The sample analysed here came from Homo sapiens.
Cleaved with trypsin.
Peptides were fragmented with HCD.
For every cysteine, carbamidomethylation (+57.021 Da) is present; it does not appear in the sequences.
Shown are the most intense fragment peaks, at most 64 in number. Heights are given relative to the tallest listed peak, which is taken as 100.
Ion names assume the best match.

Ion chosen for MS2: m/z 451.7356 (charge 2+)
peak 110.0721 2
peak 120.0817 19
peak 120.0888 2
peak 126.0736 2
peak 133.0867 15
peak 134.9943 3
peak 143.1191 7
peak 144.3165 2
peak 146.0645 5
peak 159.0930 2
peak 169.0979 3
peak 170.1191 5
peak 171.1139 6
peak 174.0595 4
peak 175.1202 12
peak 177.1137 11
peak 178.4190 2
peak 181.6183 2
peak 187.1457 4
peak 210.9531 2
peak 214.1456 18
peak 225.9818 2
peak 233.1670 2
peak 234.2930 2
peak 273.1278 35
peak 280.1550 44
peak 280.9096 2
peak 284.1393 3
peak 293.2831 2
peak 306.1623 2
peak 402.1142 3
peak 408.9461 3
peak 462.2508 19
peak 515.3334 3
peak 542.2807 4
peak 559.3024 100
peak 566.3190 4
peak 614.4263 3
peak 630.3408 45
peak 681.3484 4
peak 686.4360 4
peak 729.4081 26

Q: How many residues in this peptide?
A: Residues: 7.

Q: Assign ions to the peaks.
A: y1 175.1202 | y3 462.2508 | y4 559.3024 | y4²⁺ 280.1550 | y5 630.3408 | y6 729.4081 | b1 174.0595 | b2 273.1278 | y4-NH3 542.2807 | a1 146.0645 | internal-VA-CO 143.1191 | internal-AP 169.0979 | internal-VA 171.1139 | internal-PW 284.1393 | imm. W 159.0930

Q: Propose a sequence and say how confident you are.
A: [+42.0106]-MVAPWTR [very high]

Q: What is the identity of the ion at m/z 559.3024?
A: The peak at m/z 559.3024 is y4: the last 4 residues (PWTR), charge 1+.

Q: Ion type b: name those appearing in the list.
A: b1 and b2.

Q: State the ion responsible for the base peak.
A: m/z 559.3024 is identified as y4, representing the last 4 residues (PWTR), charge 1+.

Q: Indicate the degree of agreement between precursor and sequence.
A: By calculation the m/z is 451.7313, which means an error of +9.6 ppm.